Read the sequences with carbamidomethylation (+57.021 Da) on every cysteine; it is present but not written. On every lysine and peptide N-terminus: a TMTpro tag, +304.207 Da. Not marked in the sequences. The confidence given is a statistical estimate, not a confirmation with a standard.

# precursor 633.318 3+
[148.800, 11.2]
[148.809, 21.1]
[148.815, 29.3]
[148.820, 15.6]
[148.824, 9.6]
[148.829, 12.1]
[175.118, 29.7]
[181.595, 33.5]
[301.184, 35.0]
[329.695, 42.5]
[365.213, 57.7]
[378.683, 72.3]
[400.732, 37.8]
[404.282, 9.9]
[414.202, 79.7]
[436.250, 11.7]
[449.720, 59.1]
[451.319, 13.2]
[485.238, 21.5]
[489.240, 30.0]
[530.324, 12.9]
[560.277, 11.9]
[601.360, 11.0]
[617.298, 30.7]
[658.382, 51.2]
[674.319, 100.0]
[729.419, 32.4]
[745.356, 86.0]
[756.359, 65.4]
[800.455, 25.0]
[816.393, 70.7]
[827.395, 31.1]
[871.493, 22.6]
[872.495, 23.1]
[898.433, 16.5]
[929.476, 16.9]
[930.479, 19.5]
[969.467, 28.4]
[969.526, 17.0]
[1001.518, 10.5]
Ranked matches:
1. VGS[Phospho]AGAAALAAGGAGGAER (confidence 99%)
Mods: phosphorylation on S3
Elemental formula: C69[13C]7H130N23[15N]2O29P
Theoretical neutral mass: 1896.9379 Da
Matched intensity: 55%
Bonds covered: 12 of 18
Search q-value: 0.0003
From protein: Cytoplasmic dynein 2 intermediate chain 2 (Dync2i2, Q5U4F6)
Protein positions: 13-31
Residues whose order the peaks leave open: G2-G5, G15-E18
Explained peaks:
[148.800, 11.2] unassigned
[148.809, 21.1] unassigned
[148.815, 29.3] unassigned
[148.820, 15.6] unassigned
[148.824, 9.6] unassigned
[148.829, 12.1] unassigned
[175.118, 29.7] y1
[181.595, 33.5] unassigned
[301.184, 35.0] unassigned
[329.695, 42.5] unassigned
[365.213, 57.7] unassigned
[378.683, 72.3] unassigned
[400.732, 37.8] unassigned
[404.282, 9.9] b1
[414.202, 79.7] unassigned
[436.250, 11.7] unassigned
[449.720, 59.1] unassigned
[451.319, 13.2] unassigned
[485.238, 21.5] unassigned
[489.240, 30.0] y5
[530.324, 12.9] b3-98
[560.277, 11.9] y6
[601.360, 11.0] b4-98
[617.298, 30.7] y7
[658.382, 51.2] b5-98
[674.319, 100.0] y8
[729.419, 32.4] b6-98
[745.356, 86.0] y9
[756.359, 65.4] b5
[800.455, 25.0] b7-98
[816.393, 70.7] y10
[827.395, 31.1] b6
[871.493, 22.6] b8-98
[872.495, 23.1] b8-98 iso1
[898.433, 16.5] b7
[929.476, 16.9] y11
[930.479, 19.5] y11 iso1
[969.467, 28.4] b8
[969.526, 17.0] unassigned
[1001.518, 10.5] unassigned

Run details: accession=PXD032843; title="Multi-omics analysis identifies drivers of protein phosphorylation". Source organism: Mus musculus. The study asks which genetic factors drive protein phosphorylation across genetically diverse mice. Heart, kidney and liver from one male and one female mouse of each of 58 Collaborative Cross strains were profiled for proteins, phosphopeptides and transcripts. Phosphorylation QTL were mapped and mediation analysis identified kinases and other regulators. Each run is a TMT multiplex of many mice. The protease used was trypsin. Note that fragmentation was by HCD.